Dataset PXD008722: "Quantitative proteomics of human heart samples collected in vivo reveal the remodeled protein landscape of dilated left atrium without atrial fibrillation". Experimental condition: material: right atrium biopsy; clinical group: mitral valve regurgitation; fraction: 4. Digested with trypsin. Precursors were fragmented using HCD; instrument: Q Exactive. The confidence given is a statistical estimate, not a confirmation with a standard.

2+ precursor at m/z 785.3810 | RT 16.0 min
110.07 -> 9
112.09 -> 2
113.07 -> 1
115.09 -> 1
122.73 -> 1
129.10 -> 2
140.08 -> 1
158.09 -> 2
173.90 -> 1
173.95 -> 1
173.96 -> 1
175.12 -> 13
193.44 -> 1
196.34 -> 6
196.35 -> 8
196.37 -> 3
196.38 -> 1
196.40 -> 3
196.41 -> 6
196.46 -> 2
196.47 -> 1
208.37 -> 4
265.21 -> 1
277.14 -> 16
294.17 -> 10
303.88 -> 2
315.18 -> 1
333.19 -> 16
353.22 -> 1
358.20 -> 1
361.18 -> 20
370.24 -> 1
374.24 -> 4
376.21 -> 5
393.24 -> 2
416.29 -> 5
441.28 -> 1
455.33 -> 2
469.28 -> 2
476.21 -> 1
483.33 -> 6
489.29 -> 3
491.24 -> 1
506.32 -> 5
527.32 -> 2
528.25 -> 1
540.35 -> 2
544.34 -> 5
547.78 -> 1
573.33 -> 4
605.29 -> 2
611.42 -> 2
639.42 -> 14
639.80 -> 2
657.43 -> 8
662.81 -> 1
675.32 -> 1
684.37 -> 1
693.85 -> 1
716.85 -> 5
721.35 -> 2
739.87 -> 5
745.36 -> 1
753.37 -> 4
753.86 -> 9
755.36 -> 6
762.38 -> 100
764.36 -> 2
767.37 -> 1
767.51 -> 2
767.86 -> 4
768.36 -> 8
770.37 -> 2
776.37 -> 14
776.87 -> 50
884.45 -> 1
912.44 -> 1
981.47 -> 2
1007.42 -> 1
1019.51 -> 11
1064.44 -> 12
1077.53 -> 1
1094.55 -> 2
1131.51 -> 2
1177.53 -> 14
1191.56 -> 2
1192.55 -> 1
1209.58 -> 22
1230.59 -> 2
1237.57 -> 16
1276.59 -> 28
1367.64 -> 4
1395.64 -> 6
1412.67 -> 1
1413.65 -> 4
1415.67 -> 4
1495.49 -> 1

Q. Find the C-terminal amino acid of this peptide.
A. Arginine (R)

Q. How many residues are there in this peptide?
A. Peptide length = 14 residues.

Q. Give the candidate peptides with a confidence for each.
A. HRVIGSGC[Carbamidomethyl]NLDS[Formyl]AR, probability 0.90

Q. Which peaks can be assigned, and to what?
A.
175.12	y1
361.18	y3
476.21	y4
1007.42	y9
1064.44	y10
1177.53	y11
1276.59	y12
716.85	y13++
294.17	b2
393.24	b3
506.32	b4
981.47	b9
491.24	b9++
1094.55	b10
547.78	b10++
1209.58	b11
605.29	b11++
662.81	b12++
1395.64	b13
158.09	y1-NH3
1415.67	y13-NH3
277.14	b2-NH3
376.21	b3-NH3
489.29	b4-NH3
1077.53	b10-NH3
1191.56	b11-H2O
1192.55	b11-NH3
1367.64	a13
776.37	precursor-H2O++
776.87	precursor-NH3++
110.07	H immonium
112.09	R-NH3 immonium

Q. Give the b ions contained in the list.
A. b2, b3, b4, b9, b10, b11, b12 and b13.

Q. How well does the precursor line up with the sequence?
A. The expected m/z is 785.3812, making the error -0.2 ppm.

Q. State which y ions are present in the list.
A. y1, y3, y4, y9, y10, y11, y12 and y13.

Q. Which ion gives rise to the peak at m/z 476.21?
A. The peak at m/z 476.21 is assigned to y4, which represents the last 4 residues (DSAR), charge 1+.